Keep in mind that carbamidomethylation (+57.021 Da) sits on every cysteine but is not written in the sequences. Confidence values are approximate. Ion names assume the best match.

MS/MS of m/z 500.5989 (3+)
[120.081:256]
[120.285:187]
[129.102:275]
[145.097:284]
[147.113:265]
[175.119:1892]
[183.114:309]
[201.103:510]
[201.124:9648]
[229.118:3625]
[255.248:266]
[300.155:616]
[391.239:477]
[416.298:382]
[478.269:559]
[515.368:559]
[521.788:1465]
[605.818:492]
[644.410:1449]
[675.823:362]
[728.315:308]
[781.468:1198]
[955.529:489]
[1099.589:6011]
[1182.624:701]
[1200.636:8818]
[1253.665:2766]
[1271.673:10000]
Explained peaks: y1 +R = 175.119; y3 +LK = 416.298; y4 +V = 515.368; y5 +E = 644.410; y6 +H = 781.468; y6²⁺ = 391.239; y8 +SS = 955.529; y8²⁺ = 478.269; y9²⁺ +S = 521.788; y10 +G = 1099.589; y11 +T = 1200.636; y12 +A = 1271.673; b2 +DL = 229.118; b3 +A = 300.155; y11-H2O = 1182.624; y12-H2O = 1253.665; a2 = 201.124
Best match: DLATGSSSHEVLKR (99%)
Elemental formula: C62H106N20O23 | Observed mass: 1498.775 Da | Order not fixed by the main ion series: D1-L2, L12-K13

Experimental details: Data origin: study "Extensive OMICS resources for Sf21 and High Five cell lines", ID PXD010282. The study's record names Spodoptera frugiperda and Trichoplusia ni. Protein digestion was performed with trypsin. Multiply charged fragments may be listed at their singly charged m/z, since the data were charge-deconvoluted.